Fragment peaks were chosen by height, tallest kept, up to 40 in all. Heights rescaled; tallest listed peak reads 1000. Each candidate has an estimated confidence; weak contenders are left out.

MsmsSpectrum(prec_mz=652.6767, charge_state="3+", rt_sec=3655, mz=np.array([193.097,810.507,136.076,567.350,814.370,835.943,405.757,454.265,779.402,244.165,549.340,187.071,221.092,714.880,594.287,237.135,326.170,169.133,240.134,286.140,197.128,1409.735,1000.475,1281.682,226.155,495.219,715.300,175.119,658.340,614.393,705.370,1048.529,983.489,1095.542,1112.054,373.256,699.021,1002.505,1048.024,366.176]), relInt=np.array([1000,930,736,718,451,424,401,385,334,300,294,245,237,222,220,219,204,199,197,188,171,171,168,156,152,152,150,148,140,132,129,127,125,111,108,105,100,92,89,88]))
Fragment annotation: 175.119 -> y1; 373.256 -> y3; 658.340 -> y12^2; 714.880 -> y13^2; 779.402 -> y14^2; 835.943 -> y15^2; 187.071 -> b2; 286.140 -> b3
Proposed sequence: DAVLELNASNDRGIDVVR (strong)
Modifications: none | Elemental formula: C81H138N26O30 | Mass error: +0.5 ppm | Backbone bonds with an ion: 7 of 17 | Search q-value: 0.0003 | Taxon: Mus musculus | Order not shown by the fragments: D1-A2, N7-D15
Likely interfering peptide: GYEEVHVPALKPKPFGSEEQLLPVEKLPK [z=5] - 221.092 -> b2; 244.165 -> y2; 715.300 -> b6; 810.507 -> y7; 814.370 -> b7; 1095.542 -> b10

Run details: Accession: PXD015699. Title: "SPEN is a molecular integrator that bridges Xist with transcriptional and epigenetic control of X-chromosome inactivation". Organism: Mus musculus. Sample details: material: nuclear extract; extract: GFP-trap immunoprecipitate. Digestion enzyme: trypsin. The fragmentation method was HCD, and the measurements were made on Q Exactive HF-X.